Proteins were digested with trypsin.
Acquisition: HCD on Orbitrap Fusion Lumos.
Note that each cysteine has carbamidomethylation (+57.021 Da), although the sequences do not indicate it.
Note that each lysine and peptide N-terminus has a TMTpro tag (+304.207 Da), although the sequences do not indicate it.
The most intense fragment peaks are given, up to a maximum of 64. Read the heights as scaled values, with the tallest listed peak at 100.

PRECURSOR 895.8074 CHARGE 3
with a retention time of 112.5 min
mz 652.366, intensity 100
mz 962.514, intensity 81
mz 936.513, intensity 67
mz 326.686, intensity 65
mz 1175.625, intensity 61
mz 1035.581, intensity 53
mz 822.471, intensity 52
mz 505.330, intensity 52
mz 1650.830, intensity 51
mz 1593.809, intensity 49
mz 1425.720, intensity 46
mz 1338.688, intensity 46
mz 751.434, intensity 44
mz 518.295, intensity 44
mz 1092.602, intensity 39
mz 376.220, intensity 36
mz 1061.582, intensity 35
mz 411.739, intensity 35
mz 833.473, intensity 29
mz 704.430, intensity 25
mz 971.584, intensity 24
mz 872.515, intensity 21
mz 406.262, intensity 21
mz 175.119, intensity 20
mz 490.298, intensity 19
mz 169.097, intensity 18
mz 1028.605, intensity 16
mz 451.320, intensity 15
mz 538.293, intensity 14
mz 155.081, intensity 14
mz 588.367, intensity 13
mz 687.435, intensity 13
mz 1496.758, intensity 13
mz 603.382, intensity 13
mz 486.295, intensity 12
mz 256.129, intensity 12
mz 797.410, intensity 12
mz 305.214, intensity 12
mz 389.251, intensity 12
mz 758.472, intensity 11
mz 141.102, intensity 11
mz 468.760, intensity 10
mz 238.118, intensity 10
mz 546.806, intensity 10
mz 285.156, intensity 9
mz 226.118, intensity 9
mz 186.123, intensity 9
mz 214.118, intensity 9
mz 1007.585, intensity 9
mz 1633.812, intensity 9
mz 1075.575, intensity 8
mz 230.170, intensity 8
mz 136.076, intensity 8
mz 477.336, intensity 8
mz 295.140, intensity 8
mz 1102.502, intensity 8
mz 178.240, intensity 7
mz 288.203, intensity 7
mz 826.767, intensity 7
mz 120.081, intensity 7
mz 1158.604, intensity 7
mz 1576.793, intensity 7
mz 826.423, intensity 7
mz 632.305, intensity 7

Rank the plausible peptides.
1) TVM[Oxidation]VANVGPASYNVEETLTTLR, probability 99%

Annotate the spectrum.
y1	175.12
y2	288.20
y3	389.25
y4	490.30
y5	603.38
y6	704.43
y7	833.47
y8	962.51
y9	1061.58
y10	1175.63
y11	1338.69
y12	1425.72
y13	1496.76
y14	1593.81
y14^2	797.41
y15	1650.83
b1	406.26
b2	505.33
b3	652.37
b4	751.43
b5	822.47
b6	936.51
b7	1035.58
b8	1092.60
y3-H2O^2	186.12
y10-NH3	1158.60
y14-NH3	1576.79
y15-NH3	1633.81
b3-CH4SO	588.37
b4-CH4SO	687.44
b5-CH4SO	758.47
b6-CH4SO	872.52
b7-CH4SO	971.58
b8-CH4SO	1028.61
b8-NH3	1075.58
a2	477.34
a7	1007.59
internal PA-CO	141.10
internal GP	155.08
internal PA	169.10
internal NV	214.12
internal GPA	226.12
internal PAS-H2O	238.12
internal PAS	256.13
internal VAN	285.16
internal PASYNV	632.31
Imm-Y	136.08
whole tag	305.21

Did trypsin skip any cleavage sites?
No missed sites.

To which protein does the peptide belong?
Kinesin-like protein KIF3B (KIF3B, O15066), residues 311 to 332.

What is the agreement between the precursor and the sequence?
That is an error of -0.4 ppm, since the calculated m/z is 895.8078.